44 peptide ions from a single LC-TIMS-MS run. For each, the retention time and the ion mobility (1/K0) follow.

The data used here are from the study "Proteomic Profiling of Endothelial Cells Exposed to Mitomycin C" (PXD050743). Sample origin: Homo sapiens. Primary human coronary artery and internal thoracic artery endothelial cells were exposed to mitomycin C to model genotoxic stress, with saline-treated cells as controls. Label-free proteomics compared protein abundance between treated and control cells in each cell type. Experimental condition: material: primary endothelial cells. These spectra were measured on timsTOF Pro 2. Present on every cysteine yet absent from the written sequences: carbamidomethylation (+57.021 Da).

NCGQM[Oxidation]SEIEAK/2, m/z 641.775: 7.5 min, 1/K0 0.946
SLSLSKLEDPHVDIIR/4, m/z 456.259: 39.3 min, 1/K0 0.803
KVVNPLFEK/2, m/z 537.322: 21.3 min, 1/K0 0.896
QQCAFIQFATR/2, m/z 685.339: 35.0 min, 1/K0 0.968
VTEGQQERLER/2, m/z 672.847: 7.4 min, 1/K0 0.955
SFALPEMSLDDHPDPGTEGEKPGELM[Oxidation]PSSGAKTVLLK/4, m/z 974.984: 56.0 min, 1/K0 1.079
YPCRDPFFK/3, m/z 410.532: 21.9 min, 1/K0 0.713
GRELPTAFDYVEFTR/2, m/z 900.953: 45.0 min, 1/K0 1.101
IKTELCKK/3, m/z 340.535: 6.4 min, 1/K0 0.688
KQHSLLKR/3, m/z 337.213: 5.3 min, 1/K0 0.686
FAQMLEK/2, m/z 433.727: 17.5 min, 1/K0 0.767
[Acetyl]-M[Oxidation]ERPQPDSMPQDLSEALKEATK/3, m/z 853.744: 46.4 min, 1/K0 1.039
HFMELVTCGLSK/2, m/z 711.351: 35.4 min, 1/K0 1.018
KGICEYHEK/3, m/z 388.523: 6.1 min, 1/K0 0.690
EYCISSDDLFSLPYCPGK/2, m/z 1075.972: 53.8 min, 1/K0 1.170
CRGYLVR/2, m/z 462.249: 9.6 min, 1/K0 0.835
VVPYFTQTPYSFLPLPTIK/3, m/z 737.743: 61.9 min, 1/K0 0.975
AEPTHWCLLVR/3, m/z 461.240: 33.6 min, 1/K0 0.742
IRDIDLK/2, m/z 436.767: 13.3 min, 1/K0 0.808
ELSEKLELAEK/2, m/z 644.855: 20.2 min, 1/K0 0.975
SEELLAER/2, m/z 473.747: 15.7 min, 1/K0 0.807
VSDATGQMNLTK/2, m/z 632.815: 14.1 min, 1/K0 0.913
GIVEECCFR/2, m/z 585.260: 20.1 min, 1/K0 0.882
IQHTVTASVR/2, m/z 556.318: 8.7 min, 1/K0 0.873
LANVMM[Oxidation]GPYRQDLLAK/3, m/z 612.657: 32.9 min, 1/K0 0.837
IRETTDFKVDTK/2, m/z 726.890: 12.8 min, 1/K0 0.994
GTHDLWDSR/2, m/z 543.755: 15.2 min, 1/K0 0.859
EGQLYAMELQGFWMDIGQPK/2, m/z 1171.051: 61.2 min, 1/K0 1.246
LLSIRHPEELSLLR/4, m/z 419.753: 38.0 min, 1/K0 0.763
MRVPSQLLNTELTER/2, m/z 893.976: 37.3 min, 1/K0 1.122
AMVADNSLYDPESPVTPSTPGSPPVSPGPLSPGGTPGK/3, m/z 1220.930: 46.4 min, 1/K0 1.104
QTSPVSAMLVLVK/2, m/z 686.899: 55.0 min, 1/K0 0.964
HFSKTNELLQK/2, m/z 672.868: 30.3 min, 1/K0 0.976
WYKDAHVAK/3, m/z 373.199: 8.1 min, 1/K0 0.698
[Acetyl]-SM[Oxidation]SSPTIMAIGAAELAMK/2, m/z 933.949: 51.5 min, 1/K0 1.131
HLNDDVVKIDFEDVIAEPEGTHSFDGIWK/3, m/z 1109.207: 55.9 min, 1/K0 1.099
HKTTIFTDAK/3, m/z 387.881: 9.5 min, 1/K0 0.734
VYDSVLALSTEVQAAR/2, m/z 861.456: 45.2 min, 1/K0 1.169
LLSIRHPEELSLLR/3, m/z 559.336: 38.0 min, 1/K0 0.865
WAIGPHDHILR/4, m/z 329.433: 24.3 min, 1/K0 0.707
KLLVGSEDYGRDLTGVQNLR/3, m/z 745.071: 33.5 min, 1/K0 1.012
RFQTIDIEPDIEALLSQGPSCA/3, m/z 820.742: 60.8 min, 1/K0 0.938
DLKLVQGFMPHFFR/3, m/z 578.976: 56.2 min, 1/K0 0.847
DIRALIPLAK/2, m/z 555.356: 30.1 min, 1/K0 0.921